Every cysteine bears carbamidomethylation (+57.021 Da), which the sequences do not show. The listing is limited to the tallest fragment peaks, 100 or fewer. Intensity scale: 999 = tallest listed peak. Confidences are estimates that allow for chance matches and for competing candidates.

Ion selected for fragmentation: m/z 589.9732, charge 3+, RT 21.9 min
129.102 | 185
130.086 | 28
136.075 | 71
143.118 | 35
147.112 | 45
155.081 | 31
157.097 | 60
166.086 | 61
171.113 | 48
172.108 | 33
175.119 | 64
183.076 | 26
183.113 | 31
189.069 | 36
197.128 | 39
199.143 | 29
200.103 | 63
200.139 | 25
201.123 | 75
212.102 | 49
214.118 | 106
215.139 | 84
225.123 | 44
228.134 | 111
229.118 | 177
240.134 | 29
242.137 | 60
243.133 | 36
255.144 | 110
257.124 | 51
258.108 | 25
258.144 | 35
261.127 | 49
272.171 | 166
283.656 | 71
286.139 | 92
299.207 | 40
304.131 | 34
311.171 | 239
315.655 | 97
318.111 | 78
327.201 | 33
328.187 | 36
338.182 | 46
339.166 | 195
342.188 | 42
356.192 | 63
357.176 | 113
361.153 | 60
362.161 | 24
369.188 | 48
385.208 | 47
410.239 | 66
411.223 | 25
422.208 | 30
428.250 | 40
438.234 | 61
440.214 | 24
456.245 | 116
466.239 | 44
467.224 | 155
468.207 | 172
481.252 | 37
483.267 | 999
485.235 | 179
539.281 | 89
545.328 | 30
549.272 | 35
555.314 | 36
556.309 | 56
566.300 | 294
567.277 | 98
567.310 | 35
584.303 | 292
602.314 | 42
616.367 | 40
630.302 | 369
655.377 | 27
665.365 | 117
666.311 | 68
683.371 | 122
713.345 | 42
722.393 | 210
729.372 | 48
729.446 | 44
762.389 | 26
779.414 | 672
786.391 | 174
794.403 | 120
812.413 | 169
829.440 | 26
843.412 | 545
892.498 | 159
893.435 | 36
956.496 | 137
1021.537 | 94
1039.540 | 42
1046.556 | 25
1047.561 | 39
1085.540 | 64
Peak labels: y1 = 175.119, y2 = 272.171, y4 = 483.267, y4(2+) = 242.137, y5 = 630.302, y5(2+) = 315.655, y6 = 729.372, y7 = 786.391, y8 = 843.412, y8(2+) = 422.208, y9 = 956.496, y10 = 1085.540, b2 = 200.103, b3 = 257.124, b4 = 356.192, b5 = 485.235, b6 = 584.303, b7 = 683.371, b8 = 812.413, b11 = 1039.540, y2-17 = 255.144, y3-17 = 369.188, y4-17 = 466.239, y5-64 = 566.300, y5-64(2+) = 283.656, y7-64 = 722.393, y8-64 = 779.414, y9-64 = 892.498, b2-17 = 183.076, b4-18 = 338.182, b4-17 = 339.166, b5-18 = 467.224, b5-17 = 468.207, b6-17 = 567.277, b7-18 = 665.365, b8-18 = 794.403, b11-18 = 1021.537, a2 = 172.108, a6 = 556.309, a7 = 655.377, internal-GV-28 = 129.102, internal-LG-28 = 143.118, internal-GV = 157.097, internal-LG = 171.113, internal-VV = 199.143, internal-VE-28 = 201.123, internal-PN = 212.102, internal-GGV = 214.118, internal-EL-28 = 215.139, internal-EL-18 = 225.123, internal-AGV = 228.134, internal-VE = 229.118, internal-EL = 243.133, internal-GVE = 286.139, internal-GVM(ox) = 304.131, internal-LGGV = 327.201, internal-VEV = 328.187, internal-AGVE = 357.176, internal-GGVM(ox) = 361.153, internal-GVEV = 385.208
Best hit: QAGVEVVELGGVM(ox)PNPR
Certainty: 0.99
Molecular formula: C75H126N22O25S
Mass error: -0.4 ppm
Bond coverage: 14 of 16
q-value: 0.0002
Measured neutral mass: 1766.898 Da
Residues whose order the peaks leave open: Q1-A2, P14-N15

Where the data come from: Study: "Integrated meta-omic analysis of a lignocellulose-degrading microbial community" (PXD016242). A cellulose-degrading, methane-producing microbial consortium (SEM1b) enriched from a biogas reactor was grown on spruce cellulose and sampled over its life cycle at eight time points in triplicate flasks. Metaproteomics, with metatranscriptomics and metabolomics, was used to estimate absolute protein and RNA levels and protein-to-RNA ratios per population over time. Cleaved with trypsin. Setup: Q Exactive, HCD.